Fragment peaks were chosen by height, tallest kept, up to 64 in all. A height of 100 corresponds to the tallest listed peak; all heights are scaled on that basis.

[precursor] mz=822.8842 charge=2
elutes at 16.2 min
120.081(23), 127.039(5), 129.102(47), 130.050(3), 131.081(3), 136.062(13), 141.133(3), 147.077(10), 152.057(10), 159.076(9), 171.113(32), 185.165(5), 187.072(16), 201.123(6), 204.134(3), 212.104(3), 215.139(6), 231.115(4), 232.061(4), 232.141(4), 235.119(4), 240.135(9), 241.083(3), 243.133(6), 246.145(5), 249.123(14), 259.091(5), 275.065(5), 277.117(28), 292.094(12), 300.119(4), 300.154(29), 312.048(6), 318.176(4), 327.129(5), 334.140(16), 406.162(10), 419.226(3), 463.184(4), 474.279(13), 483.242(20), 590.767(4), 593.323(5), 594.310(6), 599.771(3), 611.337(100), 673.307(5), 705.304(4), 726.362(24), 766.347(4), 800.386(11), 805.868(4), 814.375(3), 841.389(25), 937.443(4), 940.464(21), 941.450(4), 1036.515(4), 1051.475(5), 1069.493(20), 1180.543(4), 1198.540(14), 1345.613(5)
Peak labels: 120.081 (immonium F); 129.102 (y1-H2O); 159.076 (GE-CO internal); 171.113 (b2); 187.072 (GE internal); 204.134 (y2); 241.083 (EE-H2O internal); 249.123 (EF-CO internal); 259.091 (EE internal); 277.117 (EF internal); 300.154 (b3); 318.176 (y3); 334.140 (GEF internal); 406.162 (EFE internal); 463.184 (GEFE internal); 474.279 (y4); 590.767 (y10-H2O^2); 594.310 (y5-NH3); 599.771 (y10^2); 611.337 (y5); 673.307 (y11^2); 705.304 (b6); 726.362 (y6); 766.347 (y13^2); 814.375 (precursor-NH3^2); 841.389 (y7); 940.464 (y8); 1051.475 (y9-H2O); 1069.493 (y9); 1180.543 (y10-H2O); 1198.540 (y10); 1345.613 (y11)
Ranked matches:
1) IGEFEEVDDHRNGK (almost certain, 99%)
Elemental formula: C69H105N21O26 | Theoretical neutral mass: 1643.7540 Da | Mass error: -0.1 ppm | Share of listed intensity explained: 72% | Bonds covered: 12 of 13 | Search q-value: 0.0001 | Observed mass: 1643.754 Da | Residues whose order the peaks leave open: G13-K14

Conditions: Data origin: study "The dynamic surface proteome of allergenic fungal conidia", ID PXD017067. Live conidia washed in ammonium bicarbonate, shaved with trypsin for 5 min, filtered and dried; secreted proteins purified by C4 SPE and digested. Nano-RSLC C18 reversed-phase, Q Exactive Plus/HF, positive mode, Top10 DDA with HCD. Conditions of this sample: organism: Alternaria alternata; material: resting conidia. The digest was prepared with trypsin.